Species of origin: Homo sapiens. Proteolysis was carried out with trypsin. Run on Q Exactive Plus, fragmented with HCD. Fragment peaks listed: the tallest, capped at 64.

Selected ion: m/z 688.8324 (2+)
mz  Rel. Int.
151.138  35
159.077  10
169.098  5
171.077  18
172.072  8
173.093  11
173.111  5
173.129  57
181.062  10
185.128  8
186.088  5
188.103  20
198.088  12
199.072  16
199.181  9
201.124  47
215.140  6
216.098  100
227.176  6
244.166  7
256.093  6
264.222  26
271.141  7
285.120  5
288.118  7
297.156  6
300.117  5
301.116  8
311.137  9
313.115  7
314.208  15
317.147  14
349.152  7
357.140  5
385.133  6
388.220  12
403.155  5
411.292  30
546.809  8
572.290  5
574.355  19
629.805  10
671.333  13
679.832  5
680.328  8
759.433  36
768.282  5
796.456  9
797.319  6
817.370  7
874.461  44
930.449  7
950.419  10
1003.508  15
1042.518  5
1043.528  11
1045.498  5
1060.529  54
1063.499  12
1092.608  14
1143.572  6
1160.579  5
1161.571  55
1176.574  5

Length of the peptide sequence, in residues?
A total of 12 residues.

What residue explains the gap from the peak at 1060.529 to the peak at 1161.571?
Gap of 101.042 observed, consistent with residue mass 101.048 for threonine (T).

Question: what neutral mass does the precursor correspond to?
1375.650 Da. Working: subtract the proton mass 1.00728 from the m/z, then multiply by 2.

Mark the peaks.
- 151.138: y1
- 264.222: y2
- 411.292: y3
- 574.355: y4
- 759.433: y6
- 874.461: y7
- 1003.508: y8
- 1060.529: y9
- 1161.571: y10
- 216.098: b2
- 317.147: b3
- 1042.518: y9-H2O
- 1143.572: y10-H2O
- 572.290: y10-H2O²⁺
- 629.805: y11-NH3²⁺
- 198.088: b2-H2O
- 199.072: b2-NH3
- 300.117: b3-NH3
- 357.140: b4-NH3
- 188.103: a2
- 679.832: parent-H2O²⁺
- 680.328: parent-NH3²⁺
- 159.077: int. TG
- 186.088: int. GQ
- 288.118: int. TGE
- 301.116: int. DGQ
- 311.137: int. YF
- 349.152: int. GQY

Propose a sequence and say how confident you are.
TNTGEDGQYFLK[Label:2H(4)] (near certain, 99%)

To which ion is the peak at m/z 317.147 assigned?
mz=317.147; ion=b3; description=the first 3 residues (TNT), charge 1+